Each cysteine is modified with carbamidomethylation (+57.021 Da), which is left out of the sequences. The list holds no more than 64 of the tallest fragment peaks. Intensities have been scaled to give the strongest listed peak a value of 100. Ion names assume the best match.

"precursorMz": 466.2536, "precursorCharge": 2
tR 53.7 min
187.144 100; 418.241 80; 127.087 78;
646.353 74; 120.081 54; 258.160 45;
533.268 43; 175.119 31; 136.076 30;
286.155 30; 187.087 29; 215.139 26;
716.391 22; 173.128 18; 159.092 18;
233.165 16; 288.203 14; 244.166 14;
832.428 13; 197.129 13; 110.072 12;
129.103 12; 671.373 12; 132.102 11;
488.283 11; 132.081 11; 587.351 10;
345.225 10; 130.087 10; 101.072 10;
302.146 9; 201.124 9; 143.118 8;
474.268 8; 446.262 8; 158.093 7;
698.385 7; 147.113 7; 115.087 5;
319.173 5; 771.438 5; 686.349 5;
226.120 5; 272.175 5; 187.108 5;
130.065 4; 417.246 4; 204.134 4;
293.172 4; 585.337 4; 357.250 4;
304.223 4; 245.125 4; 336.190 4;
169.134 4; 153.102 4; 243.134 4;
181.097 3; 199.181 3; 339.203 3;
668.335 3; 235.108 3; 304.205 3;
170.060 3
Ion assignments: 175.119 y1 +R; 319.173 y3 +GS; 418.241 y4 +V; 533.268 y5 +D; 646.353 y6 +I; 832.428 y7 +W; 286.155 b2 +VW; 158.093 y1-NH3; 245.125 y2-NH3; 302.146 y3-NH3; 258.160 a2; 159.092 imm(W)
Interpretation: VWIDVGSR (high)
Mods: none | Monoisotopic mass: 930.4923 Da | Precursor error: +0.4 ppm | Explained intensity: 35% | Cleavages seen: 6 of 7 | Taxon: Homo sapiens | Measured neutral mass: 930.493 Da | Specificity: one end was not made by the enzyme

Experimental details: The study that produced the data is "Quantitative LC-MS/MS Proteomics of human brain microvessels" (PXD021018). Taxonomy: Homo sapiens. Sample details: material: brain microvessels; extract: tryptic peptides (FASP). Proteins were digested with trypsin. MS instrument: Q Exactive HF | fragmentation: HCD.